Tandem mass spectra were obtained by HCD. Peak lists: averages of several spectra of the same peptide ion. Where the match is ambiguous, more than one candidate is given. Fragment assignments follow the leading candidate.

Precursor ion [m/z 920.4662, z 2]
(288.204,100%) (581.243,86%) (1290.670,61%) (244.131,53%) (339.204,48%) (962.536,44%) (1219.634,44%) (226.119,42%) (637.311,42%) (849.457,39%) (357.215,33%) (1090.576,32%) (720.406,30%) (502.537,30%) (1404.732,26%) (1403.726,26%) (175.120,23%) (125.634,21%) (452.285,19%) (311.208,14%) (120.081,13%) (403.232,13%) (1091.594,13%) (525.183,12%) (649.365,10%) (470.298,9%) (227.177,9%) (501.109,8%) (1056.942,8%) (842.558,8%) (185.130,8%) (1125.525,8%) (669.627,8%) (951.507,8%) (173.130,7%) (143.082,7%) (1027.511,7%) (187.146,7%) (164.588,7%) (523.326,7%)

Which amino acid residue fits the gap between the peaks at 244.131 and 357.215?
Subtraction gives 113.084, which matches the residue mass of leucine or isoleucine (L/I) (113.084).

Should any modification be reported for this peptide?
Yes. What should be reported: phosphorylation on E7.

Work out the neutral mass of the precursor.
M = (m/z − 1.00728) × 2 = 1838.918 Da.

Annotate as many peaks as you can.
y1 175.120; y2 288.204; y3 403.232; y5 649.365; y6 720.406; y7 849.457; y8 962.536; b2 143.082; b3 244.131; b4 357.215; b5 470.298; b3-H2O 226.119; b4-H2O 339.204; b5-H2O 452.285; b6-H2O 523.326; internal LA 185.130; internal IL 227.177; immonium F 120.081

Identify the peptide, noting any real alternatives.
AATILAE[Phospho]QLEAFVDLR [confident, 99%]

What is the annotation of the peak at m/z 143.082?
m/z 143.082 is assigned as b2, that is, the first 2 residues (AA), charge 1+.

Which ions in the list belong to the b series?
b2, b3, b4 and b5.